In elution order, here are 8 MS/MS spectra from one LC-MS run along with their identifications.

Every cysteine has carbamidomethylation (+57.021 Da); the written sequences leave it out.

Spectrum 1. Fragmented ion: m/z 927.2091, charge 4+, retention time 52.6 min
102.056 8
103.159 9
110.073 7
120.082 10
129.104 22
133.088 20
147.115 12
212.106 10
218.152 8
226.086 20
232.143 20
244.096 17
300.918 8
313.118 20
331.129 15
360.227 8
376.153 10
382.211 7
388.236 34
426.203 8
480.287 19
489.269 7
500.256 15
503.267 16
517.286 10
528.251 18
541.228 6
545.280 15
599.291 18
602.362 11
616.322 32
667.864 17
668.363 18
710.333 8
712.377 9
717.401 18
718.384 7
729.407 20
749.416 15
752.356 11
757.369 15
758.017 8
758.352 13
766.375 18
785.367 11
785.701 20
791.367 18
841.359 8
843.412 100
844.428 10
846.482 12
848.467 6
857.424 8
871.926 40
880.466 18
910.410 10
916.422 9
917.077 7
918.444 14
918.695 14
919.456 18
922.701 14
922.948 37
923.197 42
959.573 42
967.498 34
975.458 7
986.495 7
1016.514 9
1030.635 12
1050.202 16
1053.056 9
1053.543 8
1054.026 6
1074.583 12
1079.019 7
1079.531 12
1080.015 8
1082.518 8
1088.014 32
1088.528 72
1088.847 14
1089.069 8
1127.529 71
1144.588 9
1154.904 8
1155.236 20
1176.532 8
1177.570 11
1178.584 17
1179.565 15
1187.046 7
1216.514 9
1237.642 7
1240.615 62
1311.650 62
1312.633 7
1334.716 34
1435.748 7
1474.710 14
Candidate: ENSLDTGSKEDGGKLPEFDHNTPYDPLFIEAAAK
Probability correct: 90%
Calculated mass: 3704.7482 Da
Species: Carnobacterium maltaromaticum
Peak labels: [(1127.529, "b21-NH3++"), (923.197, "precursor-NH3++++ isotope"), (959.573, "y9+"), (922.948, "precursor-NH3++++"), (1334.716, "y12+"), (1088.014, "y19++"), (129.104, "y1-H2O+"), (313.118, "b3-H2O+"), (226.086, "b2-H2O+"), (1155.236, "y32+++ isotope"), (480.287, "y9++"), (766.375, "b15++"), (668.363, "y12++ isotope"), (791.367, "b22+++"), (667.864, "y12++"), (244.096, "b2+"), (757.369, "b15-H2O++"), (331.129, "b3+"), (749.416, "y7+"), (922.701, "precursor-H2O++++"), (147.115, "y1+"), (1074.583, "y10+"), (1079.531, "y19-NH3++"), (602.362, "y6+"), (376.153, "int PYD"), (120.082, "immonium F"), (916.422, "b25+++"), (1144.588, "y20++"), (1216.514, "b12-NH3+"), (102.056, "a1+"), (1176.532, "b11+"), (426.203, "b4-H2O+"), (1154.904, "y32+++"), (360.227, "y4+"), (218.152, "y2+"), (1079.019, "y19-H2O++"), (1435.748, "y13+"), (1237.642, "y11+"), (718.384, "y13++"), (110.073, "immonium H"), (489.269, "y5+"), (541.228, "b5-H2O+")]

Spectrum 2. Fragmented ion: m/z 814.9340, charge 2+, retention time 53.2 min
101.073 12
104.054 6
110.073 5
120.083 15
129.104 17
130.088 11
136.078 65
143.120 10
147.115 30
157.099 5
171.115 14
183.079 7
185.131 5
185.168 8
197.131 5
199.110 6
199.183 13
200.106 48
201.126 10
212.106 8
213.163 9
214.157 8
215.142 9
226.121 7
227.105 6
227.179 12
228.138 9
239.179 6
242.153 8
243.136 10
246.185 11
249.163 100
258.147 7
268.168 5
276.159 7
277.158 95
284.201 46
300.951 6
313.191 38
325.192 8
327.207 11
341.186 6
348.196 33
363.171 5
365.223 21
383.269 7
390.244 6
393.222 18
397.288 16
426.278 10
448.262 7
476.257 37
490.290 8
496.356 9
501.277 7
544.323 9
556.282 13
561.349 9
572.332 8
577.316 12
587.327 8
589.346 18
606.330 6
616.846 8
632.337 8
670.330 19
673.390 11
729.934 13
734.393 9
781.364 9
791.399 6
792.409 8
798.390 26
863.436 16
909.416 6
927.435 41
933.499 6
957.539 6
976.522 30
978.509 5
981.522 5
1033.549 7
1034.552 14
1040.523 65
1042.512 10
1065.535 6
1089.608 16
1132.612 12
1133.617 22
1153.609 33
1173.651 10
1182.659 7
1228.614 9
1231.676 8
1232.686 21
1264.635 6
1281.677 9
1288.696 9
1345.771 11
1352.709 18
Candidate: YLAQILEQNYM[+15.9949]VK
Probability correct: 99%
Calculated mass: 1627.8280 Da
Species: Carnobacterium maltaromaticum
Peak labels: [(249.163, "a2+"), (277.158, "b2+"), (136.078, "immonium Y"), (1040.523, "y8+"), (200.106, "int AQ"), (927.435, "y7+"), (313.191, "int LAQ"), (476.257, "b4+"), (1153.609, "y9+"), (348.196, "b3+"), (976.522, "y8-CH4SO+"), (147.115, "y1+"), (798.390, "y6+"), (670.330, "y5+"), (393.222, "y3+"), (589.346, "b5+"), (1352.709, "y11+"), (129.104, "y1-H2O+"), (1089.608, "y9-CH4SO+"), (863.436, "y7-CH4SO+"), (556.282, "y4+"), (199.183, "int IL-CO"), (101.073, "immonium Q"), (227.179, "int IL"), (246.185, "y2+"), (130.088, "y1-NH3+"), (243.136, "int LE"), (426.278, "int LAQI"), (215.142, "int LE-CO"), (561.349, "a5+"), (734.393, "y6-CH4SO+"), (1281.677, "y10+"), (781.364, "y6-NH3+"), (214.157, "int QI-CO"), (242.153, "int QI"), (632.337, "y10-H2O++"), (448.262, "a4+"), (606.330, "y5-CH4SO+"), (1264.635, "y10-NH3+"), (104.054, "immonium M"), (185.131, "int LA")]

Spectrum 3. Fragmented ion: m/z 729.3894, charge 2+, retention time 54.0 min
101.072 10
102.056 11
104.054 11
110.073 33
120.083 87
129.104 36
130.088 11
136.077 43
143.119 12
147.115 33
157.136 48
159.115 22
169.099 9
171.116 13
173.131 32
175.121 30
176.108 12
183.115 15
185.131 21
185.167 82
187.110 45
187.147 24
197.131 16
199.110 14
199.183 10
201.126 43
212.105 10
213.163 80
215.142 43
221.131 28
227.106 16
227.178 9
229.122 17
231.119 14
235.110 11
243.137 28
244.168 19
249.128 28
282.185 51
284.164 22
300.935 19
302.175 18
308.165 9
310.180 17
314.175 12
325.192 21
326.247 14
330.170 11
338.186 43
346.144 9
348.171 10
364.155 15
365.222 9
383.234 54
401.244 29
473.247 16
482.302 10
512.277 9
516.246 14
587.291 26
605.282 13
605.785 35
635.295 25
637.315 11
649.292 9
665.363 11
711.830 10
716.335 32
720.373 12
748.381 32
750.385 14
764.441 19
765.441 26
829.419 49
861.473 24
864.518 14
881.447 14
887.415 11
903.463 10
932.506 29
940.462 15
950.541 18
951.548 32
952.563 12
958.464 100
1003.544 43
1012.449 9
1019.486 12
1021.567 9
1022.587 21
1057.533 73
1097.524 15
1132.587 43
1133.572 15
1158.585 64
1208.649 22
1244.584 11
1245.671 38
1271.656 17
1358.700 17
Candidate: VSLTVEIENYYK
Probability correct: 99%
Calculated mass: 1456.7450 Da
Species: Carnobacterium maltaromaticum
Peak labels: [(958.464, "y7+"), (1057.533, "y8+"), (1158.585, "y9+"), (383.234, "b4-H2O+"), (282.185, "b3-H2O+"), (829.419, "y6+"), (187.110, "b2+"), (136.077, "immonium Y"), (129.104, "y1-H2O+"), (147.115, "y1+"), (716.335, "y5+"), (401.244, "b4+"), (587.291, "y4+"), (284.164, "int SLT-H2O"), (159.115, "a2+"), (302.175, "int SLT"), (310.180, "y2+"), (1358.700, "y11+"), (1271.656, "y10+"), (473.247, "y3+"), (940.462, "y7-H2O+"), (130.088, "y1-NH3+"), (102.056, "immonium E"), (330.170, "int TVE"), (482.302, "b5-H2O+"), (169.099, "b2-H2O+")]

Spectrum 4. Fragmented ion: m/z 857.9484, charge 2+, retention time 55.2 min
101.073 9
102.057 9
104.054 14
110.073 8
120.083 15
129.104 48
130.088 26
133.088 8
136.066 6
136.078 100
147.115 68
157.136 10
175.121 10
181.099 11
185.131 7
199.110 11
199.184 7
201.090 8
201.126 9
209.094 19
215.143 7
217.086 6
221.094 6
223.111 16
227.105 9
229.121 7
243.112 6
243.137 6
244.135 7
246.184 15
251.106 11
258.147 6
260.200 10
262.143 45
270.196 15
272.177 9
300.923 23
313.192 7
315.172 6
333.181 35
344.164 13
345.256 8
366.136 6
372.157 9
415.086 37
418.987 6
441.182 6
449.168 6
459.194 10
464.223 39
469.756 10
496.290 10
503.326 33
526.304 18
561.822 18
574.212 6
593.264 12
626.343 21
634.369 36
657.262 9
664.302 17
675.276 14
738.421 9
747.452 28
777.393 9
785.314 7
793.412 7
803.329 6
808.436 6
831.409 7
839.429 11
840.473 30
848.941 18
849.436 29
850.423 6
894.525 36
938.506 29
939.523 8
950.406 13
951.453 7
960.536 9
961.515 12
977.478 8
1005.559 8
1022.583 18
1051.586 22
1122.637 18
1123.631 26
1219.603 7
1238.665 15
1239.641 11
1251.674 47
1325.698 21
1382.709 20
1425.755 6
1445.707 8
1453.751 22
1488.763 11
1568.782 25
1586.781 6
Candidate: RIPEIEAEIAEMADK
Probability correct: 99%
Calculated mass: 1713.8607 Da
Species: Carnobacterium maltaromaticum
Peak labels: [(147.115, "y1+"), (129.104, "y1-H2O+"), (1251.674, "b11+"), (262.143, "y2+"), (464.223, "y4+"), (333.181, "y3+"), (938.506, "b8+"), (849.436, "precursor-NH3++"), (130.088, "y1-NH3+"), (1568.782, "b14+"), (1051.586, "b9+"), (1453.751, "b13+"), (626.343, "b11++"), (1382.709, "b12+"), (1122.637, "b10+"), (848.941, "precursor-H2O++"), (561.822, "b10++"), (526.304, "b9++"), (664.302, "y6+"), (270.196, "b2+"), (104.054, "immonium M"), (593.264, "y5+"), (496.290, "b4+"), (469.756, "b8++"), (738.421, "b6+"), (777.393, "y7+"), (102.057, "immonium E"), (977.478, "y9+"), (1445.707, "y13+"), (244.135, "y2-H2O+"), (1219.603, "y11+"), (315.172, "y3-H2O+"), (1425.755, "a13+")]

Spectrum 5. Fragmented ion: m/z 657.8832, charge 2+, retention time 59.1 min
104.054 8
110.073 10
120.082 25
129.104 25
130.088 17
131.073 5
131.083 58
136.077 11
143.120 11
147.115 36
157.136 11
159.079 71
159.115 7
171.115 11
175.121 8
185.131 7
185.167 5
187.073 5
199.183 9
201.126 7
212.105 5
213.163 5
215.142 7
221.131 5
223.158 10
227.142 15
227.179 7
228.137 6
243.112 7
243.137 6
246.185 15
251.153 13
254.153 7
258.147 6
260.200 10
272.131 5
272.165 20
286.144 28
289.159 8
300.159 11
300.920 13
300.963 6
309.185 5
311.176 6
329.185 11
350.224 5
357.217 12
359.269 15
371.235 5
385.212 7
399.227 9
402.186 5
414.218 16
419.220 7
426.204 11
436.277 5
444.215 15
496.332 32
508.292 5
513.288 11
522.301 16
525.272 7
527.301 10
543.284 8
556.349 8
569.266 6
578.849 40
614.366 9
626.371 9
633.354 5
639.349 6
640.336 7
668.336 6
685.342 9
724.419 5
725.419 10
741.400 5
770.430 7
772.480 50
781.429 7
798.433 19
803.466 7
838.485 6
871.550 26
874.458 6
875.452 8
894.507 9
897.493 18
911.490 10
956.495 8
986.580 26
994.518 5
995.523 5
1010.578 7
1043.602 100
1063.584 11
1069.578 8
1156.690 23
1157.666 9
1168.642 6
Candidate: SALGDVLYHLVK
Probability correct: 99%
Calculated mass: 1313.7343 Da
Species: Carnobacterium maltaromaticum
Peak labels: [(1043.602, "y9+"), (159.079, "b2+"), (131.083, "a2+"), (772.480, "y6+"), (578.849, "y10++"), (147.115, "y1+"), (496.332, "y4+"), (286.144, "int LGD"), (871.550, "y7+"), (986.580, "y8+"), (129.104, "y1-H2O+"), (1156.690, "y10+"), (272.165, "b3+"), (130.088, "y1-NH3+"), (414.218, "int LYH"), (522.301, "y9++"), (246.185, "y2+"), (359.269, "y3+"), (444.215, "b5+"), (251.153, "int HL"), (329.185, "b4+"), (157.136, "int AL-CO"), (426.204, "b5-H2O+"), (171.115, "int LG"), (136.077, "immonium Y"), (143.120, "int LG-CO"), (513.288, "int VLYH"), (110.073, "immonium H"), (527.301, "int LYHL"), (223.158, "int HL-CO"), (614.366, "y11++"), (956.495, "b9+"), (543.284, "b6+"), (1069.578, "b10+"), (385.212, "int LGDV"), (185.131, "int AL"), (525.272, "b6-H2O+"), (254.153, "b3-H2O+"), (1168.642, "b11+"), (311.176, "b4-H2O+"), (350.224, "int HLV"), (213.163, "int VL"), (436.277, "y7++"), (185.167, "int VL-CO")]

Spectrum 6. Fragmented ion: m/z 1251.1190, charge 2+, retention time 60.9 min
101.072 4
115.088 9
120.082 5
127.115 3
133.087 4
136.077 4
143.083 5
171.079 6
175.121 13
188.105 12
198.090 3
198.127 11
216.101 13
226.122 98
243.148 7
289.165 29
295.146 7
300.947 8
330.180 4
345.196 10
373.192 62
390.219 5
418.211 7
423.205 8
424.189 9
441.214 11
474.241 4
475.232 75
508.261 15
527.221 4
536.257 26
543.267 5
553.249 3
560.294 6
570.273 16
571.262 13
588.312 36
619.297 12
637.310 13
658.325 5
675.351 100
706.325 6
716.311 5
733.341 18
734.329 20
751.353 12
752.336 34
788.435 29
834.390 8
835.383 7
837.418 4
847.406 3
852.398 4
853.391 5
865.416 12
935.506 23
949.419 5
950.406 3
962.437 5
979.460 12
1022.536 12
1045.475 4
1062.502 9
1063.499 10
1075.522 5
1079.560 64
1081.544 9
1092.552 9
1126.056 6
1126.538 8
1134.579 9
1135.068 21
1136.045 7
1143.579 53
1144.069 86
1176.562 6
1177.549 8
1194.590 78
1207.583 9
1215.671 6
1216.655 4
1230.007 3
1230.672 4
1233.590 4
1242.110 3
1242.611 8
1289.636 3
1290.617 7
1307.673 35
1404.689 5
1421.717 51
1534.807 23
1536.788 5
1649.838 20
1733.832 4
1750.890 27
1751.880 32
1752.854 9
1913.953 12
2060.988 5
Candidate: NTPQFYTDLNIDGSFISLGENR
Probability correct: 99%
Calculated mass: 2500.1870 Da
Species: Carnobacterium maltaromaticum
Peak labels: [(675.351, "y6+"), (226.122, "int PQ"), (1194.590, "y11+"), (475.232, "y4+"), (1079.560, "y10+"), (373.192, "int PQF"), (1143.579, "y20++"), (1421.717, "y13+"), (588.312, "y5+"), (1307.673, "y12+"), (752.336, "int PQFYTD"), (1751.880, "y16+ isotope"), (788.435, "y7+"), (289.165, "y2+"), (1750.890, "y16+"), (536.257, "int PQFY"), (935.506, "y8+"), (1534.807, "y14+"), (1135.068, "y20-NH3++"), (734.329, "b6-NH3+"), (1649.838, "y15+"), (733.341, "b6-H2O+"), (570.273, "b5-H2O+"), (637.310, "int PQFYT"), (571.262, "b5-NH3+"), (175.121, "y1+"), (216.101, "b2+"), (1913.953, "y17+"), (1022.536, "y9+"), (751.353, "b6+"), (188.105, "a2+"), (198.127, "int PQ-CO"), (441.214, "b4+"), (1063.499, "b9-NH3+"), (1062.502, "b9-H2O+"), (424.189, "b4-NH3+"), (1242.611, "precursor-NH3++"), (834.390, "b7-H2O+"), (423.205, "b4-H2O+"), (418.211, "y3+"), (1290.617, "b11-NH3+"), (295.146, "b3-H2O+"), (1404.689, "y13-NH3+"), (120.082, "immonium F"), (658.325, "y6-NH3+"), (949.419, "b8-H2O+"), (527.221, "int FYTD"), (852.398, "b7+"), (101.072, "immonium Q"), (474.241, "int TPQF"), (136.077, "immonium Y"), (1289.636, "b11-H2O+"), (950.406, "b8-NH3+"), (1242.110, "precursor-H2O++"), (198.090, "b2-H2O+")]

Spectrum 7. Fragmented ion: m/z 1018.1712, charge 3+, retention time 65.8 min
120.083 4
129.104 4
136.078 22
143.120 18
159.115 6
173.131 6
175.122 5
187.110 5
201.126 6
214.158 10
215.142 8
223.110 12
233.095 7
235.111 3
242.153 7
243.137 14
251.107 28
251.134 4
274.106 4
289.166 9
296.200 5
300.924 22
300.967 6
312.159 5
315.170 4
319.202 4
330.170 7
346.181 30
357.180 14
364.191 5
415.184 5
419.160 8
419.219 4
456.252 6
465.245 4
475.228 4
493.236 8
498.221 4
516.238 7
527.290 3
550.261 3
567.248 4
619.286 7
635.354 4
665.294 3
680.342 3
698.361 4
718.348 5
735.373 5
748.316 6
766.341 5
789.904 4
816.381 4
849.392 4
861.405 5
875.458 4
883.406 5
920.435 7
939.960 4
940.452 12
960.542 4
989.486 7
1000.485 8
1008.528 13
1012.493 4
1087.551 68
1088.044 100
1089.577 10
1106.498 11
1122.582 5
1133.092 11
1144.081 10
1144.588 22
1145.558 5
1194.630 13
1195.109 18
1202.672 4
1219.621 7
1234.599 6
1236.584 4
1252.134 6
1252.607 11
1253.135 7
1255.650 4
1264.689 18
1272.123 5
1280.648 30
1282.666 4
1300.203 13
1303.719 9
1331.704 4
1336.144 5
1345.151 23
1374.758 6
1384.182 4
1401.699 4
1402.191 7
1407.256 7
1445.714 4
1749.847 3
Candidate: YSIEGDTLPVVICELEKGEAMVSENGGR
Probability correct: 99%
Calculated mass: 3051.4529 Da
Species: Carnobacterium maltaromaticum
Peak labels: [(1088.044, "y20++ isotope"), (1087.551, "y20++"), (346.181, "b3-H2O+"), (1280.648, "y24++"), (251.107, "b2+"), (1345.151, "y25++"), (136.078, "immonium Y"), (1144.588, "y21++ isotope"), (1194.630, "y22++"), (223.110, "a2+"), (1252.607, "b23-NH3++"), (1106.498, "y11+"), (1144.081, "y21++"), (289.166, "y3+"), (493.236, "b4+"), (516.238, "y10-H2O++"), (330.170, "int SIE"), (1402.191, "b26-H2O++"), (989.486, "y18++"), (233.095, "b2-H2O+"), (920.435, "y9+"), (619.286, "y6+"), (1252.134, "y23++"), (1234.599, "y12+"), (748.316, "b7-H2O+"), (1272.123, "y24-NH3++"), (175.122, "y1+"), (364.191, "b3+"), (1336.144, "y25-H2O++"), (861.405, "b8-H2O+"), (766.341, "b7+"), (296.200, "int PVV"), (312.159, "int SIE-H2O"), (718.348, "y7+"), (883.406, "y16++"), (1012.493, "precursor-NH3+++"), (698.361, "int PVVICE"), (475.228, "b4-H2O+"), (274.106, "int GDT"), (1401.699, "y26++"), (849.392, "y8+"), (939.960, "y17++"), (665.294, "b6+"), (550.261, "b5+")]
Another precursor seems to contribute: SVQTDMATIENTAIELATK, 2+, precursor 1018.53. Ions: b2+ 187.110, b3+ 315.170, y3+ 319.202, y9+ 960.542, y11+ 1202.672, y12+ 1303.719, y13+ 1374.758

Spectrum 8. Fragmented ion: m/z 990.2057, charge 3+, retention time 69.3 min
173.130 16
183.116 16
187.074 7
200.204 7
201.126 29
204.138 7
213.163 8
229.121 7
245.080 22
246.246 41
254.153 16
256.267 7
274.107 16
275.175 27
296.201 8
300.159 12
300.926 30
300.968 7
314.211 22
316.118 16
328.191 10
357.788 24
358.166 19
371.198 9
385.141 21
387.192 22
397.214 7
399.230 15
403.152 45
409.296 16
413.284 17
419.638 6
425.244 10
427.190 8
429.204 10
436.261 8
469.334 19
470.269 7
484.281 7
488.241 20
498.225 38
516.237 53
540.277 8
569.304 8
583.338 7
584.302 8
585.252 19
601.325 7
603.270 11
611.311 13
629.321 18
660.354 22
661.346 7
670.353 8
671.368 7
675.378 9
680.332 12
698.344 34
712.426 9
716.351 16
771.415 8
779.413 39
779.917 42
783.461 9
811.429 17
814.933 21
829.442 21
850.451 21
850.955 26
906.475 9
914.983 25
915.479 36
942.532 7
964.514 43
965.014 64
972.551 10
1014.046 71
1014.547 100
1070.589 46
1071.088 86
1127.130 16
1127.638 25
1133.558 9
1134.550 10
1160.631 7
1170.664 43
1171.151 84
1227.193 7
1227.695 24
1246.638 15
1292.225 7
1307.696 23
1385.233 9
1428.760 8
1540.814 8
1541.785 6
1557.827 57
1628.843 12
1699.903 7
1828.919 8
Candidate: ISADEISLIVVEAAPTILNMLDRNDAGK
Probability correct: 99%
Calculated mass: 2967.5587 Da
Species: Carnobacterium maltaromaticum
Peak labels: [(1014.547, "y19++ isotope"), (1071.088, "y20++ isotope"), (1014.046, "y19++"), (965.014, "y18++ isotope"), (1557.827, "y14+"), (516.237, "b5+"), (1070.589, "y20++"), (403.152, "int SADE"), (964.514, "y18++"), (779.917, "y14++ isotope"), (779.413, "y14++"), (498.225, "b5-H2O+"), (915.479, "y17++ isotope"), (698.344, "b7-H2O+"), (201.126, "b2+"), (275.175, "y3+"), (850.955, "y16++ isotope"), (1127.638, "y21++ isotope"), (914.983, "y17++"), (314.211, "int ISL"), (387.192, "b4+"), (660.354, "y6+"), (814.933, "y15++"), (829.442, "b8+"), (850.451, "y16++"), (488.241, "a5+"), (358.166, "int DEI"), (629.321, "b6+"), (811.429, "b8-H2O+"), (413.284, "int SLIV"), (716.351, "b7+"), (183.116, "b2-H2O+"), (173.130, "a2+"), (274.107, "int SAD"), (316.118, "int ADE"), (1127.130, "y21++"), (254.153, "b3-H2O+"), (1246.638, "y11+"), (399.230, "int VVEA"), (611.311, "b6-H2O+"), (300.159, "int VEA"), (328.191, "int VVE"), (429.204, "int ADEI"), (371.198, "int VEAA"), (1133.558, "y10+"), (296.201, "int ISL-H2O"), (1540.814, "y14-NH3+"), (601.325, "a6+"), (942.532, "b9+"), (1699.903, "y16+"), (204.138, "y2+"), (671.368, "y12-H2O++"), (1227.193, "y23++")]

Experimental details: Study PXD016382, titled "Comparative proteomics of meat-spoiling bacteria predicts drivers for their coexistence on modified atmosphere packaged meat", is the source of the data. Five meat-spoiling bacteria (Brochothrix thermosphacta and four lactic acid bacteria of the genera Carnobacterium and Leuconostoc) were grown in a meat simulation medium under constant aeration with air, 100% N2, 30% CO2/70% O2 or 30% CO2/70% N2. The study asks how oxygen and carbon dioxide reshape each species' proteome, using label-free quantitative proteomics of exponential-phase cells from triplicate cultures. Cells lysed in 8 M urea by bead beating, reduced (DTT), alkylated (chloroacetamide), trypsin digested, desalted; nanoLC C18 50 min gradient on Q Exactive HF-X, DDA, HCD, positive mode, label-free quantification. Sample conditions: material: bacterial cells; medium: meat simulation medium; time: exponential growth phase. Protease: trypsin. MS/MS on Q Exactive HF-X, fragmentation by HCD.